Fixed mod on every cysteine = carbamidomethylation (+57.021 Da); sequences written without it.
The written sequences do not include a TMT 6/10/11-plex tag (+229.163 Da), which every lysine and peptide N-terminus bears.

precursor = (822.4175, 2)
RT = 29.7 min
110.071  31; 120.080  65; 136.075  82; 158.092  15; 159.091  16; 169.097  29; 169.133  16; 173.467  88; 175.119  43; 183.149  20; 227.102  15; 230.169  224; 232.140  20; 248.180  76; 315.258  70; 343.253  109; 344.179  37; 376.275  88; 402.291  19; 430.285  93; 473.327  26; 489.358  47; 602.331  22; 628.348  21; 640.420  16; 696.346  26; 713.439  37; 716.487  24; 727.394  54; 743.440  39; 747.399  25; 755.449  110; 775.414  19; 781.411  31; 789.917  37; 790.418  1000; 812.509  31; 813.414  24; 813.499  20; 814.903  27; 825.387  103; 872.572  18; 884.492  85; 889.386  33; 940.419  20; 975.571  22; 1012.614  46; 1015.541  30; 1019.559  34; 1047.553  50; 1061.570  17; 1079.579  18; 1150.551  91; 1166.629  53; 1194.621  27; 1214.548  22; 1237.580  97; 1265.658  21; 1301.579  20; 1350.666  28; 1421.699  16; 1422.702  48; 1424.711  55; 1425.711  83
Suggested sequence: LSPLDEYFAM(+15.99)GR
ID confidence: very strong, 99%
Formula: C71[13C]4H115N16[15N]O22S; Theoretical neutral mass: 1642.8228 Da; Precursor error: -1.4 ppm; Explained intensity: 67%; Bond coverage: 10 of 11; From protein: 5-methyltetrahydropteroyltriglutamate--homocysteine S-methyltransferase (CTHT_0023250, G0S4R4); Order not fixed by the main ion series: P3-L4
Marked peaks: 790.418 (precursor-CH4SO²⁺) | 230.169 (tag ion) | 755.449 (b5) | 343.253 (b1) | 825.387 (y7-CH4SO) | 1237.580 (y11-CH4SO) | 430.285 (b2) | 1150.551 (y10-CH4SO) | 884.492 (b6) | 136.075 (imm Y) | 315.258 (a1) | 120.080 (imm F) | 1166.629 (a8) | 1047.553 (b7) | 175.119 (y1) | 1019.559 (a7) | 889.386 (y7) | 1194.621 (b8) | 696.346 (y6-CH4SO) | 813.414 (precursor-H2O²⁺) | 1214.548 (y10) | 1265.658 (b9) | 1301.579 (y11) | 232.140 (y2) | 940.419 (y8-CH4SO) | 402.291 (a2) | 640.420 (b4) | 158.092 (y1-NH3)

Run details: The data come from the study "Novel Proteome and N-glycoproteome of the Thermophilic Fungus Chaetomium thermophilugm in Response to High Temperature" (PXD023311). The sample material stems from Thermochaetoides thermophila. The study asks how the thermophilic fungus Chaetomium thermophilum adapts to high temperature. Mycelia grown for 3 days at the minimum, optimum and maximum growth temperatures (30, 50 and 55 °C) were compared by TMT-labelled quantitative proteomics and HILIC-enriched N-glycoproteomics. Experimental condition: strain: CGMCC 3.17990; material: mycelium; medium: CCM medium; time: 3 days growth; temperature: 30, 50 and 55 °C mixed in one TMT set; fraction: 11. The protein sample was treated with trypsin for digestion. Instrument: Q Exactive Plus; fragmentation: HCD.